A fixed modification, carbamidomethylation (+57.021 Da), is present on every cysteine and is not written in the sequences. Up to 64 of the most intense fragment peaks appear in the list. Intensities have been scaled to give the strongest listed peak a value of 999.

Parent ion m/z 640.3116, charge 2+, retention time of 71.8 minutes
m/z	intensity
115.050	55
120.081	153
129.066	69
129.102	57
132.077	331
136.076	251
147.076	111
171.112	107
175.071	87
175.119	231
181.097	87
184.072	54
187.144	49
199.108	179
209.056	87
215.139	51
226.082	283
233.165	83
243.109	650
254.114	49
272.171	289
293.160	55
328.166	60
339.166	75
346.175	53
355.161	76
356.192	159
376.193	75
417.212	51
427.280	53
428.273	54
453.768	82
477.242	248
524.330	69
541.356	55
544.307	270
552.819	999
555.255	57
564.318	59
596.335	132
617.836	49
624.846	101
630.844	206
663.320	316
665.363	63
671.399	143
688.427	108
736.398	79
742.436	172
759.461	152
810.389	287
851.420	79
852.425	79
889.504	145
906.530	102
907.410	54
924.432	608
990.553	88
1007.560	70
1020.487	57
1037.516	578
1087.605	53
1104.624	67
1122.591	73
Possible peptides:
  NQLNFWTNSR: 99%
Mods: none; Chemical formula: C56H82N18O17; Mass error: -1.5 ppm; Backbone bonds with an ion: 7 of 9; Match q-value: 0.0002; Protein: DNA-directed RNA polymerases I, II, and III subunit RPABC1 (A0A0F7SVQ6); Measured neutral mass: 1278.609 Da; Order taken from the database: N1-Q2, N8-S9
Peaks accounted for: y1 175.119; y3 376.193; y4 477.242; y5 663.320; y6 810.389; y7 924.432; y8 1037.516; b2 243.109; b3 356.192; y7-NH3 907.410; y8-NH3 1020.487; b2-NH3 226.082; b3-NH3 339.166; imm. F 120.081

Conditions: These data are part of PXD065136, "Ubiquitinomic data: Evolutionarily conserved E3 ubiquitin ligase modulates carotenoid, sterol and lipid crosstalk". This sample is of Phaffia rhodozyma origin. Recorded for this sample: strain: CBS 6938; material: cells; time: 12 h culture; extract: K-ε-GG ubiquitin remnant peptide enrichment. The protease used was trypsin. The spectra come from Q Exactive HF-X, and fragmentation was by HCD.